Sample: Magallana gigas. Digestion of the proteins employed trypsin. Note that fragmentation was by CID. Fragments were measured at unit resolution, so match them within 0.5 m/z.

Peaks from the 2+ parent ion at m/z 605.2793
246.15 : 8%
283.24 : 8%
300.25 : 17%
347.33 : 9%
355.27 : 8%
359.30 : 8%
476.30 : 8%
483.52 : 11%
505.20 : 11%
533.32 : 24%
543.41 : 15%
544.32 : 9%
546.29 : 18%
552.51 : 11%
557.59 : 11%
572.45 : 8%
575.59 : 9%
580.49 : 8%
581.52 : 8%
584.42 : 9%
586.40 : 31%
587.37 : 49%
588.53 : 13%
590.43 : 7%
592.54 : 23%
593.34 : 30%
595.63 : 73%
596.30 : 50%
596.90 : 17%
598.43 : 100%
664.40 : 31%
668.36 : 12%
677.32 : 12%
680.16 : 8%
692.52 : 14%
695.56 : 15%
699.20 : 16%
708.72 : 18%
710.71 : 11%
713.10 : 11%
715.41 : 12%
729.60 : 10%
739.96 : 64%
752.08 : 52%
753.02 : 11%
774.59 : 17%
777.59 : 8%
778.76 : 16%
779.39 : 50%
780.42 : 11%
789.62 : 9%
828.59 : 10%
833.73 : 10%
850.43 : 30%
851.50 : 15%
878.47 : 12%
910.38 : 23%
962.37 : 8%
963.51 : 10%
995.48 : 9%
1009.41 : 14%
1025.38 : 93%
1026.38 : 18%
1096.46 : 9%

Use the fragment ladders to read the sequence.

The precursor ion (m/z 605.2793, charge 2+) has a neutral mass of 1208.544 Da.

y series, reading in from the C-terminus, initial value water plus a proton (19.018):
y? 347.33: +328.31 = a gap, left open
y? 476.30: +128.97 = E
y? 533.32: +57.02 = G
y? 664.40: +131.08 = M
y? 779.39: +114.99 = D
y? 910.38: +130.99 = M
y? 1025.38: +115.00 = D
y? 1096.46: +71.08 = A
Delta (MH+ - last y): 113.09 = L/I

Stepping through the b ions from the N-terminus, beginning from a proton (1.007):
b? 300.25: +299.24 = a gap (could be L/I + W, in either order)
b? 546.29: +246.04 = a gap (could be D + M, or F + V, or M(+15.99) + V, in either order)
b? 677.32: +131.03 = M
b? 962.37: +285.05 = a gap (could be E + R, or V + W, in either order)
Final b -> MH+ less water: 229.17 = a gap (could be D + N, or K/Q + T, in either order)

Across the two ladders, b 962.37 to the complement of y 347.33: 99.14 = V

Sequence with mass gaps: LADMDMGEV[229.17]. Mass does not tell L from I, so L stands for either.

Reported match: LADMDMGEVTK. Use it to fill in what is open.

Gap 229.17 -> TK (229.143)
Total: 1208.542 Da calculated, 1208.544 Da from the precursor.

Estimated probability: 99%
Assignments: y9 at 1025.38, precursor-H2O(2+) at 596.30, y7 at 779.39, y6 at 664.40, y5 at 533.32, y8 at 910.38, b5 at 546.29, y9 13C at 1026.38, b3 at 300.25, b6 at 677.32, y7 13C at 780.42, y10 at 1096.46, y3 at 347.33, y4 at 476.30, b9 at 962.37